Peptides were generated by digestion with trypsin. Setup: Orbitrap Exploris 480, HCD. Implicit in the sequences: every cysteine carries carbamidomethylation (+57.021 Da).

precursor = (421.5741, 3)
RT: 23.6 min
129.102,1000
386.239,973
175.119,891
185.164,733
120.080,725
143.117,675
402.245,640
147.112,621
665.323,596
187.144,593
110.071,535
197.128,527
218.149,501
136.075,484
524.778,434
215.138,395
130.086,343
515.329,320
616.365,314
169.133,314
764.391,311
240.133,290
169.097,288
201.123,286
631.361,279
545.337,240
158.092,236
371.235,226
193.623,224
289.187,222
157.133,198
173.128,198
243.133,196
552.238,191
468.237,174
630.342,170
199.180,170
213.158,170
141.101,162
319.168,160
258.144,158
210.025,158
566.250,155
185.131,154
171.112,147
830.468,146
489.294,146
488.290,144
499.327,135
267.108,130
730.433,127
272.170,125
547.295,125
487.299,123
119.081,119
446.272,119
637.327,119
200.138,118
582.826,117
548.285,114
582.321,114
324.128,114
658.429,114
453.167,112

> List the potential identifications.
VGEHELVIPAAK
Reliability: 99%

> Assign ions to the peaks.
110.071,imm H
129.102,a2
130.086,y1-NH3
147.112,y1
193.623,y4++
200.138,y2-H2O
201.123,y2-NH3
218.149,y2
240.133,int. PAA
258.144,a3
289.187,y3
324.128,int. GEH
386.239,y4
489.294,y9++
499.327,y5
552.238,b5
582.321,y11++
582.826,y11++ iso1
637.327,a6
665.323,b6
764.391,b7

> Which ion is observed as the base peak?
m/z 129.102 is identified as a2, representing the first 2 residues (VG), charge 1+, minus CO.

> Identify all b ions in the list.
b5, b6 and b7.

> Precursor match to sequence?
Since the calculated m/z is 421.5750, the error works out to -2.0 ppm.

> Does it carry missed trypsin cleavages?
No, none.